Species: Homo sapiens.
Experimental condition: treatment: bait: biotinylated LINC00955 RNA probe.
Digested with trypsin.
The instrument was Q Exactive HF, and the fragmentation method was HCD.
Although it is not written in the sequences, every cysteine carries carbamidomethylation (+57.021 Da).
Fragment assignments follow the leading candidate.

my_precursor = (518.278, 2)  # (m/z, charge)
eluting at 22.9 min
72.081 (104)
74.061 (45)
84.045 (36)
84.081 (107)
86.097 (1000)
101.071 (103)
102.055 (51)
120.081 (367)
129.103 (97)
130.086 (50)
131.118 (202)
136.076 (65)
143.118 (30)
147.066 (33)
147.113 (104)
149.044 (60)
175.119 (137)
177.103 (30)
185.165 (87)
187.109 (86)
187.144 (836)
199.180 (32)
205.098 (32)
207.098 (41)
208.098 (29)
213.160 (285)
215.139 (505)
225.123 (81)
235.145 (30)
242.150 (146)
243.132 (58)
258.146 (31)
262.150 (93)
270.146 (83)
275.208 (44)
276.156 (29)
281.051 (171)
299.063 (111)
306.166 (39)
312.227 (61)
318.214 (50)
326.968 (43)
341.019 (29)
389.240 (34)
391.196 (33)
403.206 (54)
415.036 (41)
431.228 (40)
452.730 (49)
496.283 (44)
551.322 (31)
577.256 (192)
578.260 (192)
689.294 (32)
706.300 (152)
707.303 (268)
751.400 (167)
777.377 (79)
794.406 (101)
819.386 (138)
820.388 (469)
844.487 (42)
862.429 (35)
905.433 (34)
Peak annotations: no ion series assigned
Match: no peptide assigned
Neutral mass: 1034.541 Da